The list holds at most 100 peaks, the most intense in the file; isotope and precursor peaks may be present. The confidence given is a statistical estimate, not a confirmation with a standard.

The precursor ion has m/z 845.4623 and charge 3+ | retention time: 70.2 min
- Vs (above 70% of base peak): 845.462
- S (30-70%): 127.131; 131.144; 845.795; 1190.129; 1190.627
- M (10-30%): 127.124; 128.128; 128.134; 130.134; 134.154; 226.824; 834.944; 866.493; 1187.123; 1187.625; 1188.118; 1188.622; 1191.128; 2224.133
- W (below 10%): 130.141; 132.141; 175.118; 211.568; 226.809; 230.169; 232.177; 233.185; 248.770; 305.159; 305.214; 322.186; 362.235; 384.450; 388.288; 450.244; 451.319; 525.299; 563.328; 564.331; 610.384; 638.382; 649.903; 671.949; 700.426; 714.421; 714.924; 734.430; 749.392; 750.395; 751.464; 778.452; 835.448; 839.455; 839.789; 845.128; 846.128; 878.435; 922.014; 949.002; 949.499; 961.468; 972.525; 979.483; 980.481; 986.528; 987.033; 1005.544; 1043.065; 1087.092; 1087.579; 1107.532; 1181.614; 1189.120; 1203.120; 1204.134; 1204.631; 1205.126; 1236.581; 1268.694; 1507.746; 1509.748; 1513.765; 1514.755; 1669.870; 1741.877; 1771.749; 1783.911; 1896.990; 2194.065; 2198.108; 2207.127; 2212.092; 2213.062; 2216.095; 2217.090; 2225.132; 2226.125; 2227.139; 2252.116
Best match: [+304.2071]-GYILDK[+304.2071]EQTEGELQFR (confidence 0.99)
Monoisotopic mass: 2533.3673 Da; Intensity explained: 62%; Bonds covered: 15 of 15; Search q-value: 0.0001; Observed mass: 2533.365 Da; Order not shown by the fragments: none
Fragment annotation:
mz,ion
127.124,tag reporter
127.131,tag reporter
128.128,tag reporter
128.134,tag reporter
130.134,tag reporter
130.141,tag reporter
131.144,tag reporter
132.141,tag reporter
134.154,tag reporter
175.118,y1
305.159,y2-NH3
305.214,cleaved tag
322.186,y2
362.235,b1
450.244,y3
525.299,b2
563.328,y4
564.331,y4 isotope
610.384,a3
638.382,b3
649.903,b6²⁺
714.421,b7²⁺
714.924,b7²⁺ isotope
749.392,y6
750.395,y6 isotope
751.464,b4
778.452,b8²⁺
834.944,y11²⁺
835.448,y11²⁺ isotope
839.455,precursor-H2O³⁺
839.789,precursor-H2O³⁺ isotope
845.462,precursor³⁺
845.795,precursor³⁺ isotope
846.128,precursor³⁺ 2nd isotope
866.493,b5
878.435,y7
922.014,b11²⁺
949.002,y13²⁺
949.499,y13²⁺ isotope
961.468,y8-H2O
979.483,y8
980.481,y8 isotope
986.528,b12²⁺
987.033,b12²⁺ isotope
1005.544,y14²⁺
1043.065,b13²⁺
1107.532,y9
1236.581,y10
1783.911,y12
1896.990,y13

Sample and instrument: The protease here was trypsin. Note that the instrument was Orbitrap Fusion Lumos.